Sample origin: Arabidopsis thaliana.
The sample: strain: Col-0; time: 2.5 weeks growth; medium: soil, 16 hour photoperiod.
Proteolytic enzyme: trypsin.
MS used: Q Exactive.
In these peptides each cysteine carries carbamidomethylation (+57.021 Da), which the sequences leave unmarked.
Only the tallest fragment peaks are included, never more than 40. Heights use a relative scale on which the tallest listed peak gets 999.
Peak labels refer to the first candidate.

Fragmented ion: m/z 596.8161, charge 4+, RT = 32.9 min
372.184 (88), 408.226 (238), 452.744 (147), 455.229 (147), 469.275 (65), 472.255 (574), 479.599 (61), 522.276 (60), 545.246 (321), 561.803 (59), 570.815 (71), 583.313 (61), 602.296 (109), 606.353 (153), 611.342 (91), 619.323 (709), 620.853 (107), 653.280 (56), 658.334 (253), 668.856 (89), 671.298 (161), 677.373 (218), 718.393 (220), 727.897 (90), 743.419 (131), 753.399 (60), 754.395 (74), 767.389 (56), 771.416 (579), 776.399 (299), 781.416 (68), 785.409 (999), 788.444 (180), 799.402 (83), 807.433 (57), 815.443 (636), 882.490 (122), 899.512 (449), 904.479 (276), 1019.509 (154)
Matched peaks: 472.255 y4, 619.323 y5 +F, 718.393 y6 +V, 815.443 y7 +P, 408.226 y7++, 807.433 y15++, 545.246 b4, 658.334 b5 +I, 771.416 b6 +I, 899.512 b7 +K, 570.815 b10++ +PGS, 677.373 b12++ +VN, 727.897 b13++ +T, 785.409 b14++ +D, 455.229 y4-NH3, 602.296 y5-NH3, 753.399 b6-H2O, 754.395 b6-NH3, 882.490 b7-NH3, 561.803 b10-H2O++, 611.342 b11-H2O++, 668.856 b12-NH3++, 776.399 b14-H2O++, 743.419 a6
Potential peptides:
1. RW(ox)ADIIKPGSVNTDPVFPNNK - favoured
Neutral mass: 2383.235 Da